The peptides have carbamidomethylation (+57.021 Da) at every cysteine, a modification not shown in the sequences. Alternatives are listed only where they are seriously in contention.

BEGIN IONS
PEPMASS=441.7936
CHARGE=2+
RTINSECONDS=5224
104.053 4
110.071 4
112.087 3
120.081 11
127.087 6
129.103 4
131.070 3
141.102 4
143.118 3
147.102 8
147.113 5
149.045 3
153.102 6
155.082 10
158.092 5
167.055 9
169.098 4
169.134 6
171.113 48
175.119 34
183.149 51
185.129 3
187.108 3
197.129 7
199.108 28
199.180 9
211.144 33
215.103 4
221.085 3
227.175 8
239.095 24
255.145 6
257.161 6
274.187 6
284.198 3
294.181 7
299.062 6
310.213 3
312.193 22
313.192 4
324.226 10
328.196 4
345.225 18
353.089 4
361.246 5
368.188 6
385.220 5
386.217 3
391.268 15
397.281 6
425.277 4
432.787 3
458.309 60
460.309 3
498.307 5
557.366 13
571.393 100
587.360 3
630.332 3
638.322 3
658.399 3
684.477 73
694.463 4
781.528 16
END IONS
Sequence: TPLLLAVR (confidence 99%)
Mods: none | Precursor error: +3.2 ppm | Matched intensity: 73% | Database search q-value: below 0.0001 | Protein: Uncharacterized protein (CHLRE_04g217908v5, A0A2K3DTD6) | Location: 1450-1457 | Order not fixed by the main ion series: none
Fragment matches: 175.119 (y1), 274.187 (y2), 345.225 (y3), 458.309 (y4), 571.393 (y5), 684.477 (y6), 781.528 (y7), 391.268 (y7 2+), 199.108 (b2), 312.193 (b3), 425.277 (b4), 158.092 (y1-NH3), 257.161 (y2-NH3), 328.196 (y3-NH3), 294.181 (b3-H2O), 171.113 (a2), 284.198 (a3), 397.281 (a4), 432.787 (precursor-H2O 2+), 183.149 (internal PL-CO), 185.129 (internal LA), 199.180 (internal LL-CO), 211.144 (internal PL), 227.175 (internal LL), 324.226 (internal PLL), 112.087 (imm R-NH3)

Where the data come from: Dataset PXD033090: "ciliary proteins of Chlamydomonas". The sample was sourced from Chlamydomonas reinhardtii. Sample conditions: strain: 21gr (CC-1690, mt+); genotype: wild type; material: cilia. The proteins were cleaved with trypsin. Acquired on Q Exactive HF with HCD.